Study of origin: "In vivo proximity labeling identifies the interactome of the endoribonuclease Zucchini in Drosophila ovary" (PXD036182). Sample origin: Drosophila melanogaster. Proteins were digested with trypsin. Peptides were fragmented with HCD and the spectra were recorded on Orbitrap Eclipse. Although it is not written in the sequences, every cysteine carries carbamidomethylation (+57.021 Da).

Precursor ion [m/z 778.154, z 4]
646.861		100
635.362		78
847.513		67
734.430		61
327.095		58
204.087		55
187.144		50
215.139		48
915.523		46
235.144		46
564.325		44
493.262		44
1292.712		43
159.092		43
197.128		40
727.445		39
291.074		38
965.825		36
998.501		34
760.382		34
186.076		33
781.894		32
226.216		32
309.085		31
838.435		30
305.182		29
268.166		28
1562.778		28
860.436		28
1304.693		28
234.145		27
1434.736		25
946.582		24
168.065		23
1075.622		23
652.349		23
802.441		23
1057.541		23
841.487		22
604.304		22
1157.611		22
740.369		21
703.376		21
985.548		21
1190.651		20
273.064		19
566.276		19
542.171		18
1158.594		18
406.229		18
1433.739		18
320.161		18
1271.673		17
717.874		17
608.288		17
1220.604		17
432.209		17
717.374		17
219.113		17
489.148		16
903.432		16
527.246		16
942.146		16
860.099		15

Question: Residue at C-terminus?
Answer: Lysine (K).

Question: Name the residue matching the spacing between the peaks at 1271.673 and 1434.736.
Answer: The two peaks differ by 163.063; this matches tyrosine (Y), residue mass 163.063.

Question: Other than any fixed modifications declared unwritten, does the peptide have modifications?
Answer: No reportable modification.

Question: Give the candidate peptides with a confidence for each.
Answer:
#1 ITAFVPRDGSLNYIEENDEVLVAGFGRK 0.99

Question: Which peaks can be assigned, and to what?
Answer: 564.325 [y(5)], 635.362 [y(6)], 734.430 [y(7)], 847.513 [y(8)], 946.582 [y(9)], 1075.622 [y(10)], 1190.651 [y(11)], 1304.693 [y(12)], 1433.739 [y(13)], 717.374 [y(13) 2+], 1562.778 [y(14)], 781.894 [y(14) 2+], 838.435 [y(15) 2+], 860.099 [y(23) 3+], 942.146 [y(25) 3+], 965.825 [y(26) 3+], 215.139 [b(2)], 1271.673 [b(12)], 1434.736 [b(13)], 717.874 [b(13) 2+], 197.128 [b(2)-H2O], 268.166 [b(3)-H2O], 187.144 [a(2)], 320.161 [internal-TAF], 860.436 [y(23) 3+ 13C]

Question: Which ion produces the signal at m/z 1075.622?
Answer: m/z 1075.622 = y(10); the last 10 residues (EVLVAGFGRK), charge 1+.

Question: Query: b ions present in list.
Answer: b2, b12 and b13.

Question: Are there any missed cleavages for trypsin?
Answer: 2: after R7 and R27.